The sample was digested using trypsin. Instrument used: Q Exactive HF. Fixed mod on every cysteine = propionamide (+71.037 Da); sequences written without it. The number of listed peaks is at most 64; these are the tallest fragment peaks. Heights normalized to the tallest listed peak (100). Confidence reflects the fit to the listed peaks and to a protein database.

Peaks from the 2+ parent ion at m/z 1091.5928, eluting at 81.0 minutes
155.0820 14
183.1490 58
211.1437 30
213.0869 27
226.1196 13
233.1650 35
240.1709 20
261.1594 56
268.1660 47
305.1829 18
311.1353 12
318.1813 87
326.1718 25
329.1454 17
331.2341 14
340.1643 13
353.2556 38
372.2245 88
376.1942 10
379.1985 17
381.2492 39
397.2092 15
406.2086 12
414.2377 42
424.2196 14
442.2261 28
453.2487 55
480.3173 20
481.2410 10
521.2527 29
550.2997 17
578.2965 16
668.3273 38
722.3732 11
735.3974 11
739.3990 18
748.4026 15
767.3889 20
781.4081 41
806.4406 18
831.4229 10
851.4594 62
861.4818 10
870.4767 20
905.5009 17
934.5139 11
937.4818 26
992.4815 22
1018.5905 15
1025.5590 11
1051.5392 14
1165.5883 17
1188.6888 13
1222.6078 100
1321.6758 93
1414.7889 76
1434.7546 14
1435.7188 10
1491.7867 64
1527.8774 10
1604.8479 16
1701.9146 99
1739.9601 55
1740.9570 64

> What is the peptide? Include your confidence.
  IFGYPIGIVGNNGVLFSESAK [0.90]

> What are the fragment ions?
  183.1490 int PI-CO
  211.1437 int PI
  233.1650 a2
  261.1594 b2
  268.1660 int PIG
  305.1829 y3
  318.1813 b3
  381.2492 int PIGI
  453.2487 a4
  480.3173 int PIGIV
  481.2410 b4
  521.2527 y5
  550.2997 a5
  578.2965 b5
  668.3273 y6
  748.4026 b7
  781.4081 y7
  851.4594 y17^2+
  861.4818 b8
  1051.5392 y10
  1165.5883 y11
  1222.6078 y12
  1321.6758 y13
  1434.7546 y14
  1491.7867 y15
  1604.8479 y16
  1701.9146 y17

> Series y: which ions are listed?
y3, y5, y6, y7, y10, y11, y12, y13, y14, y15, y16 and y17.